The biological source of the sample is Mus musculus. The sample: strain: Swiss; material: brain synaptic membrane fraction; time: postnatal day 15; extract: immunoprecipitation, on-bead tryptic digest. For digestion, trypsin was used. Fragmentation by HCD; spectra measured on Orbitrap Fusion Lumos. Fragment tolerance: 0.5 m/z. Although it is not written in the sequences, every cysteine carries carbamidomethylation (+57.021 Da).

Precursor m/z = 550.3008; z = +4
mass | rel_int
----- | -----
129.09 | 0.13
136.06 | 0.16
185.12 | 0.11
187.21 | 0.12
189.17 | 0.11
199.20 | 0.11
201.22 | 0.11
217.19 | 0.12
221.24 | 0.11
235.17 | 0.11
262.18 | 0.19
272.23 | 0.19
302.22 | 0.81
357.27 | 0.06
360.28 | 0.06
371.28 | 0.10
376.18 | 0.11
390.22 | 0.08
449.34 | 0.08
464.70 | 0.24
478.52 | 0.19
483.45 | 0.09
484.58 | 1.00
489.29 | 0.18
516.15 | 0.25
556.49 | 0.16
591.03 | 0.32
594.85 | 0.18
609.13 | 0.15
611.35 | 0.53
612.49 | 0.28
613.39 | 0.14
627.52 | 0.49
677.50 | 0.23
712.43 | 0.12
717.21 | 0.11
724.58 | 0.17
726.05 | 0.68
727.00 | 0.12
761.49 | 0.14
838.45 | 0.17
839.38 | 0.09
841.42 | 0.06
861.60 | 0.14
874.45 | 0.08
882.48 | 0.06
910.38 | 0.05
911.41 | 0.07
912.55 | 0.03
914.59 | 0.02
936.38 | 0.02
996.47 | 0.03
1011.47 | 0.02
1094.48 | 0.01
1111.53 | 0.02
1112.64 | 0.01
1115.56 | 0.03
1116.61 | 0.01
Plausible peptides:
1) LTYVAEAPELTQGLSNVHKK, probability 0.90
Monoisotopic mass: 2197.1743 Da
Precursor mass error: -0.1 ppm
Matched intensity: 36%
From protein: Nitric oxide synthase 1 (Nos1, Q9Z0J4)
Protein's organism: Mus musculus
Ion assignments:
- y6, 712.43
- y8 +GL, 882.48
- y10 +TQ, 1111.53
- y10^2+, 556.49
- y10^3+, 371.28
- y13^2+ +PEL, 726.05
- y13^3+, 484.58
- y14^2+ +A, 761.49
- y16^2+ +AE, 861.60
- y17^2+ +V, 911.41
- b11^2+, 594.85
- y1-H2O, 129.09
- b3-H2O, 360.28
- a2, 187.21
- a4, 449.34
- y12^2+ or b6, 677.50
- imm. Y, 136.06
- y10 13C, 1112.64